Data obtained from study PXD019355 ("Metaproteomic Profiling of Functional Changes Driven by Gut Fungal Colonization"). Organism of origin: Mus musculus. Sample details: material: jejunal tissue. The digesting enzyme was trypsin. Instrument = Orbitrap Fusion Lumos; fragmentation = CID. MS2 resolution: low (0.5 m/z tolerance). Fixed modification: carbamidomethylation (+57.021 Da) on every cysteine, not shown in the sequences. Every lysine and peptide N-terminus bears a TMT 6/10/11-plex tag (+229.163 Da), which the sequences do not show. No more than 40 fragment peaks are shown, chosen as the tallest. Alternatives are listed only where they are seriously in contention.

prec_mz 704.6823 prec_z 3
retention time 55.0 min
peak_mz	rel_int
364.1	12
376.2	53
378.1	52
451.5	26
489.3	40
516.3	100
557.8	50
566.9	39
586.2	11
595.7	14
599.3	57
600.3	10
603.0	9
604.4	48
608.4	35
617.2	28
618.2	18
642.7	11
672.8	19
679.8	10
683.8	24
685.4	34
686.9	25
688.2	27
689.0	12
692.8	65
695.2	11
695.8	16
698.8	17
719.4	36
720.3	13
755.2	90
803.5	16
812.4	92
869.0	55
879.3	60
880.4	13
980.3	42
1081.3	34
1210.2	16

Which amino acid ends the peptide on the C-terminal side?
Lysine (K).

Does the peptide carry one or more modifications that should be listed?
Nope.

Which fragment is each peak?
y1 at 376.2, y2 at 489.3, y3 at 604.4, y4 at 719.4, y5 at 879.3, y6 at 980.3, y7 at 1081.3, y8 at 1210.2, y9²⁺ at 679.8, b5²⁺ at 378.1, b6²⁺ at 451.5, b7²⁺ at 516.3, b8²⁺ at 566.9, b9²⁺ at 617.2, b12²⁺ at 812.4, b13²⁺ at 869.0, y3-H2O at 586.2, b8-H2O²⁺ at 557.8, b9-H2O²⁺ at 608.4, b10-H2O²⁺ at 688.2, b12-H2O²⁺ at 803.5, b5 or b11²⁺ at 755.2, p-H2O³⁺ at 698.8, y4 13C at 720.3, y5 13C at 880.4

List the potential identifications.
DATTHFETTCDDIK
Confidence: confident, 99%

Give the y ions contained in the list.
y1, y2, y3, y4, y5, y6, y7, y8 and y9.

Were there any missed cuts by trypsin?
No site was missed.